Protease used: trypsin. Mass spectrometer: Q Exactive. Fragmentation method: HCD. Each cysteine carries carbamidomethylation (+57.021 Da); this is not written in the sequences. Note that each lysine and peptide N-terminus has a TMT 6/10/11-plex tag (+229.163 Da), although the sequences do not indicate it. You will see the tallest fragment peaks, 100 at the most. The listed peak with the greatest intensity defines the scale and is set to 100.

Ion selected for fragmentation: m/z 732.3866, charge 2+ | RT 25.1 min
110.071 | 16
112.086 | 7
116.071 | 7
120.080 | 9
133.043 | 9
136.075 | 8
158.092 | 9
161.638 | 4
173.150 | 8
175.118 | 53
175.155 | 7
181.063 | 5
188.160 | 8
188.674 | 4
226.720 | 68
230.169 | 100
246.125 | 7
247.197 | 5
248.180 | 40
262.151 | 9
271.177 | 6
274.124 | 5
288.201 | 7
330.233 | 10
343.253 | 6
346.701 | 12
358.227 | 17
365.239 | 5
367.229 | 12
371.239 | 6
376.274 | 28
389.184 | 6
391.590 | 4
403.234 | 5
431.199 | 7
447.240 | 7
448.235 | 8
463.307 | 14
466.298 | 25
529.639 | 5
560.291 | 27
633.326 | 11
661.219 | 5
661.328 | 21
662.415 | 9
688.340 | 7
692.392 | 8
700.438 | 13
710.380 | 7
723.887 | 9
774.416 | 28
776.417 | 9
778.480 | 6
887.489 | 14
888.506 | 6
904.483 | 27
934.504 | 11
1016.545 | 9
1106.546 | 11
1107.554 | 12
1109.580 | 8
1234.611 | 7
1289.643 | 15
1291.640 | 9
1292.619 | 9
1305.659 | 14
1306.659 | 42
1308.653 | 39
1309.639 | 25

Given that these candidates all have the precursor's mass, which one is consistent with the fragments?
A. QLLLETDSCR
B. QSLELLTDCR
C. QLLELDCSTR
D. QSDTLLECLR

Choice D, QSDTLLECLR.

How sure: 99%
Peak labels: R-NH3 immonium at 112.086, C(cam) immonium at 133.043, y1-NH3 at 158.092, y1 at 175.118, whole tag at 230.169, y2-NH3 at 271.177, y2 at 288.201, a1 at 330.233, b1 at 358.227, y3-NH3 at 431.199, y3 at 448.235, b3 at 560.291, b4 at 661.328, p-NH3(2+) at 723.887, b5 at 774.416, b6 at 887.489, b6+i at 888.506, y7 at 904.483, b7 at 1016.545, y9 at 1106.546, y9+i at 1107.554, b9 at 1289.643